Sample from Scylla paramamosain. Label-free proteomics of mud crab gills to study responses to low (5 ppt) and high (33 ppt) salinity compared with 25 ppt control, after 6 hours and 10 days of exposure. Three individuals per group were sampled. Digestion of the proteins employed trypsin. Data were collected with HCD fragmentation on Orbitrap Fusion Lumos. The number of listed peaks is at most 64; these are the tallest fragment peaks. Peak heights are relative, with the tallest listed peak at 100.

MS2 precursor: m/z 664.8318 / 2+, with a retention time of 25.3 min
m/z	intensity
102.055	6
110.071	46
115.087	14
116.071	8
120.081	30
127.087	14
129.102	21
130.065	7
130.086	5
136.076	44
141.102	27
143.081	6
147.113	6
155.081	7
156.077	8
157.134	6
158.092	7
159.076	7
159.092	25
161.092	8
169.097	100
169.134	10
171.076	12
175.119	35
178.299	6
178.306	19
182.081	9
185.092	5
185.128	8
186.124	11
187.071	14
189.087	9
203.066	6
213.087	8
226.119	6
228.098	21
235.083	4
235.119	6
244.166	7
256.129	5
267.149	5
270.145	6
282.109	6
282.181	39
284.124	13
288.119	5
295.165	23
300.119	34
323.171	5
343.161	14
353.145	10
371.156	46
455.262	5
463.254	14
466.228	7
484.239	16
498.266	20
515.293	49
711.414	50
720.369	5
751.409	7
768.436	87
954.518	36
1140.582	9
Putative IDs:
1. STGEWGPVPATAR, probability 99%
Mods: none; Molecular formula: C58H89N17O19; Monoisotopic mass: 1327.6521 Da; Mass error: -2.3 ppm; Intensity explained: 35%; Bond coverage: 6 of 12; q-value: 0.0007; Source protein: Aconitate hydratase, mitochondrial (O3P69_003036, A0AAW0ULK6); Taxon: Scylla paramamosain; Observed mass: 1327.649 Da
Peaks accounted for: y1 175.119 | y5 515.293 | y7 711.414 | y8 768.436 | y9 954.518 | y11 1140.582 | b2 189.087 | y1-NH3 158.092 | y5-NH3 498.266 | y8-NH3 751.409 | b2-H2O 171.076 | b3-H2O 228.098 | a2 161.092 | internal-PAT 270.145 | internal-TGE 288.119 | imm(E) 102.055 | imm(W) 159.092